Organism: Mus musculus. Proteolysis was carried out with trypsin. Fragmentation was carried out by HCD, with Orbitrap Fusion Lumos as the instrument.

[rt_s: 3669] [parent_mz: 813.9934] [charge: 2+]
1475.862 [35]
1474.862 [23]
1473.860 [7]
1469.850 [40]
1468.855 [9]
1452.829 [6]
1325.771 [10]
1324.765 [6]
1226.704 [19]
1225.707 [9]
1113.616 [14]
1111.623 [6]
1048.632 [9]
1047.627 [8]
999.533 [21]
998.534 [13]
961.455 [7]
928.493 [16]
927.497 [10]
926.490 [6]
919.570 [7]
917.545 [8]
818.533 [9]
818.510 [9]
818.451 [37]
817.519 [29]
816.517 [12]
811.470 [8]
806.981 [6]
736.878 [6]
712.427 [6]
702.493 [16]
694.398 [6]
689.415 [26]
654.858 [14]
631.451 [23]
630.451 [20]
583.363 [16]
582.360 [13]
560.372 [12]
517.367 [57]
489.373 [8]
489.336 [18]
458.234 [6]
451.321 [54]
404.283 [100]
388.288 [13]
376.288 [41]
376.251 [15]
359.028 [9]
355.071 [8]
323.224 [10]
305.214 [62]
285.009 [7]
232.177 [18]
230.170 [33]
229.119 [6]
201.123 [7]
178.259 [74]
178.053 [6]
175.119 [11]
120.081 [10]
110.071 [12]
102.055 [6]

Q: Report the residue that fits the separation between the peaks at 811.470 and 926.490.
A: They sit 115.020 apart, and that matches aspartate (D) (residue mass 115.027).

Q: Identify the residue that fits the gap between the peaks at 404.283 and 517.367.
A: With a residue mass of 113.084, leucine or isoleucine (L/I) matches the gap of 113.084.

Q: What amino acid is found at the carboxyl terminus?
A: Lysine [K].

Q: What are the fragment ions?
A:
* 451.32 = y1 +K(tmtpro)
* 582.36 = y2 +M
* 811.47 = y4 +TQ
* 926.49 = y5 +D
* 404.28 = b1 +(tmtpro)-V
* 517.37 = b2 +L
* 630.45 = b3 +I
* 816.52 = b5 +AD
* 376.29 = a1
* 489.37 = a2
* 305.21 = whole tag

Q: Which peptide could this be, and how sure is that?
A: (tmtpro)-VLIADTQMK(tmtpro), probability 0.99

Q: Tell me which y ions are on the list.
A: y1, y2, y4 and y5.

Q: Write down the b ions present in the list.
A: b1, b2, b3 and b5.

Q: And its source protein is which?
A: Titin (Ttn, A2ASS6), residues 27428 to 27436.

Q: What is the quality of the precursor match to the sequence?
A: A theoretical m/z of 813.9909 puts the error at +3.1 ppm.